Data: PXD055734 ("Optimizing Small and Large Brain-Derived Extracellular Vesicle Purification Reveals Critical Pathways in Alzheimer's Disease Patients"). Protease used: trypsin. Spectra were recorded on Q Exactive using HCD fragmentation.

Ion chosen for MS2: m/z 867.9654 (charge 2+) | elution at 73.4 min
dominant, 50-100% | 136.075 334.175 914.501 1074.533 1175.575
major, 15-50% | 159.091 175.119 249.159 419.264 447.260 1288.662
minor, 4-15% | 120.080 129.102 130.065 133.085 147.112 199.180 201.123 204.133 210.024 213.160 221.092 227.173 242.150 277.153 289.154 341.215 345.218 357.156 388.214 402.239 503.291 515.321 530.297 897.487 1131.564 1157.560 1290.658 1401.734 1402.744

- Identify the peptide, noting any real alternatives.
  1. LGYILTC[Carbamidomethyl]PSNLGTGLR (prob. 0.99)

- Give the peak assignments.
  - Imm-Y, 136.075
- y1, 175.119
- int IL-CO, 199.180
- int GY, 221.092
- int IL, 227.173
- int YI-CO, 249.159
- int YI, 277.153
- b3, 334.175
- y3, 345.218
- a4, 419.264
- b4, 447.260
- y5, 503.291
- y9-NH3, 897.487
- y9, 914.501
- y10, 1074.533
- y11-H2O, 1157.560
- y11, 1175.575
- y12, 1288.662
- y13, 1401.734
- y13 isotope, 1402.744

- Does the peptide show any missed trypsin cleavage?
  No.